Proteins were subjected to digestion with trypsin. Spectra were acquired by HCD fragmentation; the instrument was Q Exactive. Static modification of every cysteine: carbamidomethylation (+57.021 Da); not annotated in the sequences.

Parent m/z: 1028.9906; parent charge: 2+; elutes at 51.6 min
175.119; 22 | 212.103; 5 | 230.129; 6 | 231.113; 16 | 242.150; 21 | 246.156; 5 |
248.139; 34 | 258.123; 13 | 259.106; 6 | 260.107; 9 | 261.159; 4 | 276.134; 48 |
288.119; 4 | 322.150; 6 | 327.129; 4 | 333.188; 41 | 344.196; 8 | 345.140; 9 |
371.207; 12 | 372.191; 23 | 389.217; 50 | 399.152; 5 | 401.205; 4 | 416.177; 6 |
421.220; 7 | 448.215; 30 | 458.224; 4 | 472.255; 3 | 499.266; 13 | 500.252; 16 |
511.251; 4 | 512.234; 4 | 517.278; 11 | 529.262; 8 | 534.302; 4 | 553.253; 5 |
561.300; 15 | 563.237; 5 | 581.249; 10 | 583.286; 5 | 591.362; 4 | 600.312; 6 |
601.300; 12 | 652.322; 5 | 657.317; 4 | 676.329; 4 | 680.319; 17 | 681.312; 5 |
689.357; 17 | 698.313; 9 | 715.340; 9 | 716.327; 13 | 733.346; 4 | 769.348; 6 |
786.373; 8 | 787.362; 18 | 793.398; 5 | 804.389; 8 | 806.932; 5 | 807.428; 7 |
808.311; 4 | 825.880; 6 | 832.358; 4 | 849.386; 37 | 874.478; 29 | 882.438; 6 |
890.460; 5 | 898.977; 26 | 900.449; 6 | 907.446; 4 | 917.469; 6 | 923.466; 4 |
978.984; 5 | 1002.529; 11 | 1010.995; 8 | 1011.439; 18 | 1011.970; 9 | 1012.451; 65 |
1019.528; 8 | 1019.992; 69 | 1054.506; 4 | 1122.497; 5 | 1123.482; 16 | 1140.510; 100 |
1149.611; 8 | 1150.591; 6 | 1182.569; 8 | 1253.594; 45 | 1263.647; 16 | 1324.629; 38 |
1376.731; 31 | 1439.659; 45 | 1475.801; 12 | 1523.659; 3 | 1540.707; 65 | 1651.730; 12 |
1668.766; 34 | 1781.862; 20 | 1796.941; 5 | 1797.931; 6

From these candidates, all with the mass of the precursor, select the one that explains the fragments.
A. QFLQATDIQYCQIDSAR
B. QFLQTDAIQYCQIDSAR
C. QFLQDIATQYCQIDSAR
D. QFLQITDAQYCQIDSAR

Answer: B, QFLQTDAIQYCQIDSAR. Matching b and y ions: 18 for A, 21 for B, 16 for C and 16 for D.

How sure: very strong, 99%
Peak assignments:
175.119  y1
242.150  int LQ
246.156  y2
248.139  a2
258.123  b2-18
259.106  b2-17
261.159  int FL
276.134  b2
288.119  int TDA
327.129  int QTD-18
333.188  y3
345.140  int QTD
371.207  b3-18
372.191  b3-17
389.217  b3
401.205  int TDAI
416.177  int QTDA
448.215  y4
458.224  int LQTD
499.266  b4-18
500.252  b4-17
517.278  b4
561.300  y5
600.312  b5-18
601.300  b5-17
689.357  y6
715.340  b6-18
716.327  b6-17
733.346  b6
786.373  b7-18
787.362  b7-17
804.389  b7
825.880  y14-18^2+
832.358  y7-17
849.386  y7
900.449  b8-17
917.469  b8
1012.451  y8
1019.992  prec-18^2+
1122.497  y9-18
1123.482  y9-17
1140.510  y9
1253.594  y10
1324.629  y11
1439.659  y12
1540.707  y13
1651.730  y14-17
1668.766  y14
1781.862  y15